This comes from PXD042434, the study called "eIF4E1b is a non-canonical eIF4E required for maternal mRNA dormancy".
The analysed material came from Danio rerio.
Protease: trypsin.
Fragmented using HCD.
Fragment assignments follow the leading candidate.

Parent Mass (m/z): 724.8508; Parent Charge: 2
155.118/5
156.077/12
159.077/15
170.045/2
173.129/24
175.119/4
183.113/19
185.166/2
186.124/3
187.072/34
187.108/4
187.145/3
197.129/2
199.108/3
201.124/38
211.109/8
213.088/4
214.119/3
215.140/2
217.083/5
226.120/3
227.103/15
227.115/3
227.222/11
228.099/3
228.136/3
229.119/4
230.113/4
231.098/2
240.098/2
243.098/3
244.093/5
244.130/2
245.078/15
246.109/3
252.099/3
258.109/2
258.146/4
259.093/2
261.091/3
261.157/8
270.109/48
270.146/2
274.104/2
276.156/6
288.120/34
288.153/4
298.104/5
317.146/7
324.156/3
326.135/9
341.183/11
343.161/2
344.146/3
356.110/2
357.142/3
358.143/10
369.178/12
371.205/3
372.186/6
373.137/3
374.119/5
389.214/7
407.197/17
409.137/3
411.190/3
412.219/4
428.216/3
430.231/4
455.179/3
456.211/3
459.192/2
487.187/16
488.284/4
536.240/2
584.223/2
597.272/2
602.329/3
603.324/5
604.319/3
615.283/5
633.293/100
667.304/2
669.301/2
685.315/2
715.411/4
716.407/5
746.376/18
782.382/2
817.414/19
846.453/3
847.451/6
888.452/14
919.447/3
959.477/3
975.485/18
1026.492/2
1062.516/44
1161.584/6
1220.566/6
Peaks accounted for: 633.29: y5; 270.11: b3-H2O; 1062.52: y10; 201.12: int(TV); 288.12: b3; 187.07: b2; 173.13: int(TV-CO); 817.41: y7; 183.11: int(TV-H2O); 975.49: y9; 746.38: y6; 407.20: y3; 487.19: int(PEME); 159.08: a2; 227.10: int(PE); 888.45: y8; 369.18: b4-H2O; 358.14: int(PEM); 317.15: int(SSAA); 276.16: y2; 1161.58: y11; 615.28: y5-H2O; 258.15: y2-H2O; 187.11: int(VS); 213.09: int(ET-H2O); 230.11: int(SAA); 199.11: int(PE-CO); 228.10: int(SSA-H2O); 261.09: int(EM); 456.21: b5-H2O; 246.11: int(SSA); 231.10: int(ET); 536.24: y4; 685.32: b8-H2O
Peptide: GETVSSAALPEMEK (confidence 99%)
Mods: none
Molecular formula: C60H101N15O24S
Calculated mass: 1447.6865 Da
Precursor error: +0.4 ppm
Share of listed intensity explained: 67%
Bonds covered: 11 of 13
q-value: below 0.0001
Protein: DNA mismatch repair protein (msh2, Q803R6)
Location: 250-263
Taxon: Danio rerio
Measured neutral mass: 1447.687 Da
Order not shown by the fragments: G1-E2, E13-K14